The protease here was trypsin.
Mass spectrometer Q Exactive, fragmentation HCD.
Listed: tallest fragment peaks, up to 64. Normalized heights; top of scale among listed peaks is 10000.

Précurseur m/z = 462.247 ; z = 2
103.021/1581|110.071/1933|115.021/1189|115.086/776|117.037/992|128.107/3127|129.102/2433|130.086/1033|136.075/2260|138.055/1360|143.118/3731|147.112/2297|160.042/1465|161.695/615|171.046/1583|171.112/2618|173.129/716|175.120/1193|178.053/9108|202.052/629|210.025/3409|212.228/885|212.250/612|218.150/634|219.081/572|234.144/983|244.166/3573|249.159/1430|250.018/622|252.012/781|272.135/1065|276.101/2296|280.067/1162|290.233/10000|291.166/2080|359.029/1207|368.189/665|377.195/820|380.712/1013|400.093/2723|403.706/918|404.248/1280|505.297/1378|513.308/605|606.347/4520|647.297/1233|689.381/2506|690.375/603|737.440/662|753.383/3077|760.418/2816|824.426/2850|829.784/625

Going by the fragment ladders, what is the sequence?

The precursor m/z of 462.247 at charge 2+ translates to a neutral mass of 922.479 Da.

y ladder, read from the C-terminal end, beginning with water plus a proton (19.018):
y1 147.112: +128.094 = K
y2 234.144: +87.032 = S
y3 291.166: +57.022 = G
y4 404.248: +113.082 = L/I
y5 505.297: +101.049 = T
y6 606.347: +101.050 = T
y7 753.383: +147.036 = M(+15.99)
y8 824.426: +71.043 = A
From the last y ion up to MH+: 99.06 = V

The matching peptide is VAM(ox)TTLGSK; 922.479 Da is its calculated mass. Caveat: nothing in these steps tells L from I.

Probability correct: 0.99
Ion assignments: 129.102 y1-H2O; 130.086 y1-NH3; 143.118 a2; 147.112 y1; 171.112 b2; 234.144 y2; 291.166 y3; 368.189 y7-H2O 2+; 377.195 y7 2+; 403.706 y8-H2O 2+; 404.248 y4; 505.297 y5; 606.347 y6; 689.381 y7-CH4SO; 753.383 y7; 760.418 y8-CH4SO; 824.426 y8